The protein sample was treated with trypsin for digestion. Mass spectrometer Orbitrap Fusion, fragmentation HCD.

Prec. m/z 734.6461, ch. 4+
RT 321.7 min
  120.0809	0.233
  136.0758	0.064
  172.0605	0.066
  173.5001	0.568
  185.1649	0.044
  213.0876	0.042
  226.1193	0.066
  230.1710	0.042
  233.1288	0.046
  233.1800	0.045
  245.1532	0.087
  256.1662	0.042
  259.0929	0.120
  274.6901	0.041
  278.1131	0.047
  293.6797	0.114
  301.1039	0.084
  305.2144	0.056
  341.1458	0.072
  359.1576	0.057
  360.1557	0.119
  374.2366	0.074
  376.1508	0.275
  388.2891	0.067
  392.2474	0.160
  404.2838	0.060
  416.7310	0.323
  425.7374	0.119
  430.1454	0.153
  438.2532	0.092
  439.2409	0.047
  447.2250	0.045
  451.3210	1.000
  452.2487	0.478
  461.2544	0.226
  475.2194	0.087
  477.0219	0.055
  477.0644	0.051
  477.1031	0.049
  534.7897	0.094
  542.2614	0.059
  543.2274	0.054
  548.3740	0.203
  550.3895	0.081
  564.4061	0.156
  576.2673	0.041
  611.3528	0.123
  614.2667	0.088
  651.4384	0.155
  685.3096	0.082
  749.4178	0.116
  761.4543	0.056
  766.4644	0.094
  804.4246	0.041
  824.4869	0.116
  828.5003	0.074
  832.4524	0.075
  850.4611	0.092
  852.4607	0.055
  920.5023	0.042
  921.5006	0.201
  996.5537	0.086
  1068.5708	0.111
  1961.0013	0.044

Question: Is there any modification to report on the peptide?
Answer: Yes, the peptide carries a TMTpro tag on the N-terminus and a TMTpro tag on K21.

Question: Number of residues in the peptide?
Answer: Length: 21 residues.

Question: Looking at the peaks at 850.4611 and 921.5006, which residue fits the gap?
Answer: The two peaks differ by 71.0395; this matches alanine (A), residue mass 71.0371.

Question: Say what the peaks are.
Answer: imm. F 120.0809; imm. Y 136.0758; intact tag 305.2144; internal-PYD 376.1508; b1 392.2474; y1 451.3210; internal-PYDV 475.2194; y2 564.4061; internal-PYDVT 576.2673; y3 651.4384; b4 749.4178; y4 766.4644; b5-H2O 832.4524; b5 850.4611; b6 921.5006; y6 996.5537; b7 1068.5708

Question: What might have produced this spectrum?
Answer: [TMTpro]-SPPYTAFLGNLPYDVTEDSIK[TMTpro] (confidence 0.99)